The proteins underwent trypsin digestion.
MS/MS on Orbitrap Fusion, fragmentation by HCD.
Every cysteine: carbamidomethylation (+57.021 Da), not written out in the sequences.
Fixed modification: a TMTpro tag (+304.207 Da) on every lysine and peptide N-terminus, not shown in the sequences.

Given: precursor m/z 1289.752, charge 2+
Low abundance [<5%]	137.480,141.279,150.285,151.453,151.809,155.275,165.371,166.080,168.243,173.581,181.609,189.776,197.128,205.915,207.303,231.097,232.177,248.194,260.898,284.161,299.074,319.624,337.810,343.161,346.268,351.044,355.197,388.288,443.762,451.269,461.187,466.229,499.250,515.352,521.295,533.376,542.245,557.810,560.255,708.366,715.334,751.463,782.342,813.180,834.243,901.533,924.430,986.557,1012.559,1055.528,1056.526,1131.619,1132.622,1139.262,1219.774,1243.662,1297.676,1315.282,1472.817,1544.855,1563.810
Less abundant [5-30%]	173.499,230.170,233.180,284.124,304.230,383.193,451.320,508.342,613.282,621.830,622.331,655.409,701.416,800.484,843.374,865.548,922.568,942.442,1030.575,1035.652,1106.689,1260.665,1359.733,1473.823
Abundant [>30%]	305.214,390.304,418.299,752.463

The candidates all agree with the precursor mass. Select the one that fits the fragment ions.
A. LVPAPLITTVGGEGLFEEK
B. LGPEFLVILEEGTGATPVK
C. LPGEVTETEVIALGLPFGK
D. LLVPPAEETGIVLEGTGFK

It's C: LPGEVTETEVIALGLPFGK. Count of matched b and y ions: 2 for A, 3 for B, 19 for C and 3 for D.

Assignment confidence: 99%
Fragment ions: 451.320 -> y1, 508.342 -> y2, 655.409 -> y3, 752.463 -> y4, 865.548 -> y5, 922.568 -> y6, 1035.652 -> y7, 1106.689 -> y8, 1219.774 -> y9, 418.299 -> b1, 515.352 -> b2, 701.416 -> b4, 800.484 -> b5, 901.533 -> b6, 1030.575 -> b7, 1131.619 -> b8, 1260.665 -> b9, 1359.733 -> b10, 1472.817 -> b11, 1012.559 -> b7-H2O, 390.304 -> a1, 231.097 -> internal-TE, 284.124 -> internal-PGE, 383.193 -> internal-PGEV, 461.187 -> internal-TETE, 613.282 -> internal-PGEVTE, 305.214 -> intact tag, 1473.823 -> b11 M+1